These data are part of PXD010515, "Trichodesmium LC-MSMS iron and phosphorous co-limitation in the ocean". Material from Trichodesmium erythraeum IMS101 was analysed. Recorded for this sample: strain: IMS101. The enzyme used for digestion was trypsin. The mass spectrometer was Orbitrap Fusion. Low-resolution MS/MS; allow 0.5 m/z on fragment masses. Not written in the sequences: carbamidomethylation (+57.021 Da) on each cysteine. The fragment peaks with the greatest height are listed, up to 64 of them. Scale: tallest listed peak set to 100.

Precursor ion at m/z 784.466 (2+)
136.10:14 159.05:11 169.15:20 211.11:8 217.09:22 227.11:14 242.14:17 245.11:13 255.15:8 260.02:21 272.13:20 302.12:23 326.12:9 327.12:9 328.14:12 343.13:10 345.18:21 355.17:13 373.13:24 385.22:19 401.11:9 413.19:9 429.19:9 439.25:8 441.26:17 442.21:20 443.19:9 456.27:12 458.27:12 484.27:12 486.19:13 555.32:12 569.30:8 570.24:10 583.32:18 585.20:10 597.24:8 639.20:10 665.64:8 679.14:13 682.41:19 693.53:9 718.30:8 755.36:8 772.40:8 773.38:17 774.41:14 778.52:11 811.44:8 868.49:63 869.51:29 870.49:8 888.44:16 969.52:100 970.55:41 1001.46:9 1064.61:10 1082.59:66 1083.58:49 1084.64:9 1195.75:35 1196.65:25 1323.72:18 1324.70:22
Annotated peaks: a2 at 217.09, b2-H2O at 227.11, b2 at 245.11, y2-NH3 at 255.15, y2 at 272.13, b3 at 302.12, a4 at 345.18, b4-H2O at 355.17, b4 at 373.13, y3 at 385.22, a5 at 458.27, y4 at 484.27, b5 at 486.19, y5 at 583.32, y6 at 682.41, y7 at 811.44, y8 at 868.49, y8 iso1 at 869.51, y9 at 969.52, y9 iso1 at 970.55, y10-H2O at 1064.61, y10 at 1082.59, y10 iso1 at 1083.58, y11 at 1195.75, y11 iso1 at 1196.65, y13 at 1323.72
Possible peptides: {"LMGALLTGEVVVLPR": "99%"}
Elemental formula: C71H126N18O19S
Backbone bonds with an ion: 12 of 14
Protein match: Late competence development protein ComFB (Tery_1169, Q116P4)
Protein's organism: Trichodesmium erythraeum
Observed mass: 1566.917 Da
Stretches of unproven order: L1-M2, P14-R15